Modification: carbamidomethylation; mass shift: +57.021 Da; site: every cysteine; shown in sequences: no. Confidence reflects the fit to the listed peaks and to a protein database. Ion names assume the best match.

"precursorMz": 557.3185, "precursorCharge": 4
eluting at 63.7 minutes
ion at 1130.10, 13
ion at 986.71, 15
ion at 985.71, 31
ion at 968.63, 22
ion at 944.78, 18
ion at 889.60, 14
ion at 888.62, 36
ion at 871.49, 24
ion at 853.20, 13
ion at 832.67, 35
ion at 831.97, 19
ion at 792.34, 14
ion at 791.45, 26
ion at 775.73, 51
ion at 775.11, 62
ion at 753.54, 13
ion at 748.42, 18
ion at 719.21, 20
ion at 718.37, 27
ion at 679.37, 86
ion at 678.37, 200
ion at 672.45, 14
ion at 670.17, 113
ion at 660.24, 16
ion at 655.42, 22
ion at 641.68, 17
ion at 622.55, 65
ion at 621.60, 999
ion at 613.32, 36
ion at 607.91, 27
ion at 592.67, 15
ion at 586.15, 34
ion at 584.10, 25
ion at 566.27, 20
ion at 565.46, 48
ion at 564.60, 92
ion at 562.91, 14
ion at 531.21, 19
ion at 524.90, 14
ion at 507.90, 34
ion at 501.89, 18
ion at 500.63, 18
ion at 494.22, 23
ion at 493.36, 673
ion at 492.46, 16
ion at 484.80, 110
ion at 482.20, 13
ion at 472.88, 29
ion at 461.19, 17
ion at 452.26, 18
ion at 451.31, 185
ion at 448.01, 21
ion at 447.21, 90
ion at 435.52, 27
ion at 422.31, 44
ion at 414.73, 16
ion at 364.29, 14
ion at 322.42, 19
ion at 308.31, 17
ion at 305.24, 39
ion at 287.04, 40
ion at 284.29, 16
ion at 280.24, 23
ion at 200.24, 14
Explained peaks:
305.24  b5++
447.21  b12+++
451.31  y4
452.26  y4 isotope
472.88  b8++
493.36  y9++
564.60  y5
621.60  b11++
670.17  b12++
678.37  y6
679.37  y6 isotope
775.11  b14++
791.45  y7
792.34  y7 isotope
871.49  y8-NH3
888.62  y8
889.60  y8 isotope
968.63  y9-NH3
985.71  y9
986.71  y9 isotope
Best candidate: VKPHFHVVLAIPPLNLSCGK - 0.90
Modifications: only the fixed ones; Theoretical neutral mass: 2225.2507 Da; Precursor error: -2.6 ppm

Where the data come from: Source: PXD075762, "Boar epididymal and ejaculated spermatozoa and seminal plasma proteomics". The sample is from Sus scrofa domesticus. The sample: strain: Pietrain; material: ejaculated spermatozoa; health: mature fertile; fraction: gel band 18; extract: SDS extraction, SDS-PAGE in-gel tryptic digest. Cleaved with trypsin. Mass spectrometer LTQ Orbitrap Velos, fragmentation CID. Low-resolution MS/MS; allow 0.5 m/z on fragment masses.